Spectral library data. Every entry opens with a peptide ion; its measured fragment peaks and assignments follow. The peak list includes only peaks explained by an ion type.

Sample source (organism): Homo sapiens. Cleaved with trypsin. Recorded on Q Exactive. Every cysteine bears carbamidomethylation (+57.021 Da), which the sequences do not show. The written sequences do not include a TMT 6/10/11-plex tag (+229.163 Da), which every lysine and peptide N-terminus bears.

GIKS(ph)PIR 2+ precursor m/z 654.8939
112.087 3 R-NH3 immonium
175.119 27 y(1)
230.170 21 cleaved tag
287.191 6 b(1)
372.280 4 a(2)
385.255 21 y(3)
400.275 4 b(2)
413.781 5 b(4)-H3PO4++
454.276 3 y(4)-H3PO4
462.307 3 b(5)-H3PO4++
518.849 4 b(6)-H3PO4++
605.905 100 parent-H3PO4++
757.536 3 b(3)
826.555 12 b(4)-H3PO4
923.608 4 b(5)-H3PO4
Confidence in the match: high

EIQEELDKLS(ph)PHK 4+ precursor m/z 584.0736
110.071 20 H immonium
230.169 100 cleaved tag
235.117 8 int PH
257.170 30 y(2)++
305.696 10 y(3)++
331.216 10 a(1)
340.207 7 y(4)-H3PO4++
359.211 36 b(1)
376.274 68 y(1)
444.300 9 a(2)
471.346 11 int KL
472.294 38 b(2)
513.333 29 y(2)
559.576 9 parent-H3PO4++++
559.828 9 parent-H3PO4++++ M+1
575.376 8 y(6)-H3PO4++
586.374 7 int LDK
600.352 29 b(3)
610.385 14 y(3)
632.889 8 y(7)-H3PO4++
689.436 6 y(8)-H3PO4++
701.400 7 a(4)
722.405 9 b(8)++
729.394 25 b(4)
792.488 5 y(5)-H3PO4
813.460 7 b(10)-H3PO4++
858.436 18 b(5)
1086.545 13 b(7)
Confidence in the match: high

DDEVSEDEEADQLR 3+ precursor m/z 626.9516
158.092 12 y(1)-NH3
175.119 37 y(1)
189.087 12 int SE-CO
199.071 11 int SE-H2O
217.081 22 int SE
227.066 10 int DE-H2O
230.170 16 cleaved tag
244.092 8 int DQ
245.076 16 int DE
288.202 9 y(2)
315.129 7 int ADQ
332.108 7 int SED
345.197 19 b(1)
399.234 8 y(3)-NH3
416.261 34 y(3)
460.223 57 b(2)
531.287 17 y(4)
561.270 31 a(3)
589.265 100 b(3)
602.324 33 y(5)
660.339 18 a(4)
688.333 33 b(4)
713.356 6 y(6)-H2O
731.367 23 y(6)
747.373 7 a(5)
757.354 20 b(5)-H2O
775.366 11 b(5)
860.410 9 y(7)
975.435 10 y(8)
1019.434 9 b(7)
Confidence in the match: high

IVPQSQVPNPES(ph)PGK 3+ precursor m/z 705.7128
184.108 6 int PN-CO
199.107 7 int PE-CO
212.102 21 int PN
216.097 7 int QS
226.118 12 int PQ
227.102 6 int PE
230.169 53 cleaved tag
265.678 11 y(3)++
300.188 17 y(4)-H3PO4++
315.258 14 a(1)
343.253 41 b(1)
376.275 28 y(1)
394.100 6 int PES(ph)
414.326 8 a(2)
433.296 17 y(2)
442.321 100 b(2)
462.224 10 y(6)++
530.348 48 y(3)
599.370 22 y(4)-H3PO4
667.431 13 b(4)
728.411 9 y(5)-H3PO4
736.452 6 b(5)-H2O
754.464 12 b(5)
825.464 27 y(6)-H3PO4
854.528 6 a(6)
882.521 23 b(6)
981.588 7 b(7)
1036.559 11 y(8)-H3PO4
Confidence in the match: high